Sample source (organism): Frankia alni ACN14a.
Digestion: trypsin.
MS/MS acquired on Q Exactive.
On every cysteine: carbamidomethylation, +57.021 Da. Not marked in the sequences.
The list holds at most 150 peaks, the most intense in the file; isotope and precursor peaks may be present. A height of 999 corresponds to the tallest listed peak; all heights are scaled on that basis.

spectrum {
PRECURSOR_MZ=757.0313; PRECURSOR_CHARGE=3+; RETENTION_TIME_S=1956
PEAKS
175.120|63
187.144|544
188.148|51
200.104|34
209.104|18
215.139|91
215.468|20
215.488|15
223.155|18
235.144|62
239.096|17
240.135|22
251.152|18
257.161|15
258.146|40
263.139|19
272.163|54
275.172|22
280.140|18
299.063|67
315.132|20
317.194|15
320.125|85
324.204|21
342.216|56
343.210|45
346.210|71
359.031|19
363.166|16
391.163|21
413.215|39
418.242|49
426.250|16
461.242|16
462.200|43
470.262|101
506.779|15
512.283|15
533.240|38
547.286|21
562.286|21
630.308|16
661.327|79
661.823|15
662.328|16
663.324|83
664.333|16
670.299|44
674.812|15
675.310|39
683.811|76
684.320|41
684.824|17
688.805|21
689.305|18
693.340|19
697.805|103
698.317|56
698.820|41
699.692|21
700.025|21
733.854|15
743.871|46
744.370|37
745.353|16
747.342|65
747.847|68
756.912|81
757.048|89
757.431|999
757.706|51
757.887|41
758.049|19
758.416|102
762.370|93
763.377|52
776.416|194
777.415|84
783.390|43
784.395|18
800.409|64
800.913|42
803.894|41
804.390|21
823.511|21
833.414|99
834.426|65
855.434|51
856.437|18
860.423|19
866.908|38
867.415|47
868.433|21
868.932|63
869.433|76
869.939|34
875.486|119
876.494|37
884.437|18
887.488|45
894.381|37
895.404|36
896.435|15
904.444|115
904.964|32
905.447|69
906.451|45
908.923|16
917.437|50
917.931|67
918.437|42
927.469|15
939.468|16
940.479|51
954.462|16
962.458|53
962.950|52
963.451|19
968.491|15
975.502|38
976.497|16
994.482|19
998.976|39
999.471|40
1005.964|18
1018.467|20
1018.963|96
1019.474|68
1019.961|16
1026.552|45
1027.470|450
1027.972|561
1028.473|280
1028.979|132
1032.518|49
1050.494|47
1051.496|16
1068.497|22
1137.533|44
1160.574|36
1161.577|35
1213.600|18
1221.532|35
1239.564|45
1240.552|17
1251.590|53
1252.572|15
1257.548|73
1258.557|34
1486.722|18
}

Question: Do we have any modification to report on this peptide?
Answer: No modification to report.

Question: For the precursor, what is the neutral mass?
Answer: Neutral mass: 2268.072 Da; formula: (m/z − 1.00728) × 3.

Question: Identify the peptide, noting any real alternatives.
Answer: GDFAAAHLTGDNSHVLTTDAQK 0.99

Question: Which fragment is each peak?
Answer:
257.161	y2-H2O
258.146	y2-NH3
272.163	internal LTG
275.172	y2
280.140	internal AAH
315.132	internal DAQ
320.125	b3
346.210	y3
363.166	a4
391.163	b4
461.242	y4
462.200	b5
506.779	y9++
533.240	b6
562.286	y5
663.324	y6
664.333	y6 13C
670.299	b7
688.805	b14-H2O++
689.305	b14-H2O++ 13C
693.340	y13++
697.805	b14++
699.692	y20+++
700.025	y20+++ 13C
743.871	y14++
744.370	y14++ 13C
747.342	b15++
747.847	b15++ 13C
776.416	y7
777.415	y7 13C
783.390	b8
784.395	b8 13C
800.409	y15++
800.913	y15++ 13C
803.894	b16++
804.390	b16++ 13C
856.437	a9
860.423	y16-NH3++
868.932	y16++
869.433	y16++ 13C
869.939	y16++ 13C2
875.486	y8
876.494	y8 13C
884.437	b9
896.435	b18-NH3++
904.444	y17++
962.458	b19++
975.502	y19++
1213.600	y11
1239.564	b13-H2O
1240.552	b13-NH3
1257.548	b13
1258.557	b13 13C
1486.722	y14